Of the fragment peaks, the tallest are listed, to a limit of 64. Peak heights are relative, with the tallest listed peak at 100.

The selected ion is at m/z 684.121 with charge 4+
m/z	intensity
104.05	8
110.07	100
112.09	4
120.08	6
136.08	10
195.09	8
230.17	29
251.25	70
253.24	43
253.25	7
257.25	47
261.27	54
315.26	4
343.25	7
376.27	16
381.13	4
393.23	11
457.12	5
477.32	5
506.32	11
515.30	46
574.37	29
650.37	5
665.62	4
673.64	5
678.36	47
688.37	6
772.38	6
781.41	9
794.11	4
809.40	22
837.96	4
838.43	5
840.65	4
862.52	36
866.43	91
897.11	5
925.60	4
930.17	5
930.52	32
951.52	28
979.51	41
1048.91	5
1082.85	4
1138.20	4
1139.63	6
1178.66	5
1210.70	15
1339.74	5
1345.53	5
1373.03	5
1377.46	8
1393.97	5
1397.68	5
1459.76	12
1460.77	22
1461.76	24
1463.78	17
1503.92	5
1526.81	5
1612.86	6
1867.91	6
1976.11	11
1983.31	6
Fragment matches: 376.27 [y1 +K[TMT6plex]] | 477.32 [y2 +T] | 574.37 [y3 +P] | 930.52 [y6 +PC[Carbamidomethyl]V] | 343.25 [b1 +[TMT6plex]-I] | 515.30 [b3 +GD] | 678.36 [b4 +Y] | 809.40 [b5 +M] | 866.43 [b6 +G] | 979.51 [b7 +L] | 315.26 [a1] | 650.37 [a4] | 781.41 [a5] | 838.43 [a6] | 951.52 [a7] | 195.09 [HG internal] | 104.05 [M immonium] | 110.07 [H immonium] | 112.09 [R-NH3 immonium] | 120.08 [F immonium] | 136.08 [Y immonium] | 230.17 [cleaved tag]
Candidate: [TMT6plex]-IGDYMGLHGIDFVRPC[Carbamidomethyl]VPTK[TMT6plex] (0.99)
Modifications: a TMT 6/10/11-plex tag on the N-terminus, carbamidomethylation on C16 and a TMT 6/10/11-plex tag on K20
Formula: C118[13C]8H199N29[15N]2O32S2
Intensity explained: 51%
Cleavages seen: 10 of 19
Protein: thioredoxin-disulfide reductase (NADPH) (MGAL_10B081828, A0A8B6BUY9)
Organism: Mytilus galloprovincialis

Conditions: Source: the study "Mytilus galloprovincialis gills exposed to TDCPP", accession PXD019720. Organism of origin: Mytilus galloprovincialis. Conditions of this sample: run type: fraction series; material: gills; mixed conditions: control, solvent control (acetone) and TDCPP 10 µg/L at 7 and 28 days; extract: high pH reversed-phase peptide fraction; fraction: fraction 7. enzyme=trypsin. Instrument of acquisition: LTQ Orbitrap Elite.